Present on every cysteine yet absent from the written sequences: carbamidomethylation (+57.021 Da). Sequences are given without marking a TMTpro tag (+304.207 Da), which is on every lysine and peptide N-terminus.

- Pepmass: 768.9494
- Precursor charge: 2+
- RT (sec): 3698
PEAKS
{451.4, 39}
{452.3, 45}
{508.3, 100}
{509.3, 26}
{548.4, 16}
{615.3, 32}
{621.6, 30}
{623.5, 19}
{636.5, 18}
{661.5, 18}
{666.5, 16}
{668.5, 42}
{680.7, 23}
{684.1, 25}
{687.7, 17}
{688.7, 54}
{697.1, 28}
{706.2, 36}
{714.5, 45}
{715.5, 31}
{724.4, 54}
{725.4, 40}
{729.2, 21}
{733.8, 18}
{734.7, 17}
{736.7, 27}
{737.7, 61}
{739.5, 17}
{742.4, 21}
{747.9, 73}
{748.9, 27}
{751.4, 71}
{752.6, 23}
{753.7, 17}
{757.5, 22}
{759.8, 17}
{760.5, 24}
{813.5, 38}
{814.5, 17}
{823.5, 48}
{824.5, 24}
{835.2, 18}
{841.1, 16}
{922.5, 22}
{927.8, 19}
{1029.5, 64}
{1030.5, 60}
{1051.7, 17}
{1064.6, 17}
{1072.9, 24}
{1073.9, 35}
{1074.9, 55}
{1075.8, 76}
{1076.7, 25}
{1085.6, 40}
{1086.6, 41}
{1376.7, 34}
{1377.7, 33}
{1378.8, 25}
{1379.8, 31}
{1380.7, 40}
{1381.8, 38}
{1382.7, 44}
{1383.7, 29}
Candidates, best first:
  FYVVTDGK, 0.99
Calculated monoisotopic mass: 1535.8845 Da
Precursor error: -0.1 ppm
Cleavages seen: 7 of 7
From protein: Mannosyl-oligosaccharide glucosidase (MOGS, Q13724)
Position in protein: 207-214
Protein's organism: Homo sapiens
Measured neutral mass: 1535.884 Da
Residues whose order the peaks leave open: none
Identified fragments: [(451.4, "y1"), (452.3, "b1"), (508.3, "y2"), (509.3, "y2 13C"), (615.3, "b2"), (623.5, "y3"), (714.5, "b3"), (724.4, "y4"), (759.8, "precursor-H2O++"), (813.5, "b4"), (814.5, "b4 13C"), (823.5, "y5"), (824.5, "y5 13C"), (922.5, "y6"), (1029.5, "b6"), (1085.6, "y7"), (1086.6, "b7")]

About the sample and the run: The origin of the sample is Homo sapiens. Sample details: material: retina (macular punch inferior to fovea); mixed in multiplex: post-mortem interval 12 h and 18 h, 7 donors; fraction: high pH fraction 32% acetonitrile. The peptides result from digestion with trypsin. Fragmentation: CID; instrument: Orbitrap Eclipse. Fragment tolerance: 0.5 m/z.